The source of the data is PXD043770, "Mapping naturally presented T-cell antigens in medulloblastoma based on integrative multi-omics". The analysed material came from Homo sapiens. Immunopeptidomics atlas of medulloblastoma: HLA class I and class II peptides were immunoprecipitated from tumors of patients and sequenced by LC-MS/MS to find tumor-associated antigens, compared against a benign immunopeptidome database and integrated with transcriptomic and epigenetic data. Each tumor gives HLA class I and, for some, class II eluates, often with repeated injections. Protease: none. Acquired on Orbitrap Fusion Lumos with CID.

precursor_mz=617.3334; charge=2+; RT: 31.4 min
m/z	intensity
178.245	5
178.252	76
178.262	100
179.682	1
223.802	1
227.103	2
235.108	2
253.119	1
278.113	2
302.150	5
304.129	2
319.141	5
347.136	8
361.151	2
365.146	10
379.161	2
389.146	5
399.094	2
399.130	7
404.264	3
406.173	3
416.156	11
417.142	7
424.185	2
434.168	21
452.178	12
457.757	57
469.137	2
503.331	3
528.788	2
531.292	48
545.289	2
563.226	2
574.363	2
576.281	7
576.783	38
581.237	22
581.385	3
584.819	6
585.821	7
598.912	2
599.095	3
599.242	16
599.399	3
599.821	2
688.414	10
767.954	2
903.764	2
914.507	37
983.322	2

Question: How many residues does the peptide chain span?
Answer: Number of residues: 11.

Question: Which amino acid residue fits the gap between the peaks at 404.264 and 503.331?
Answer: The gap equals 99.067 and corresponds to valine (V), which has a residue mass of 99.068.

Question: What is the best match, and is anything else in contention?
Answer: ATFPENAVTKR - 99%

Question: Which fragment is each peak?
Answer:
302.150	b3-H2O
404.264	y3
457.757	y8++
503.331	y4
531.292	y9++
574.363	y5
688.414	y6
914.507	y8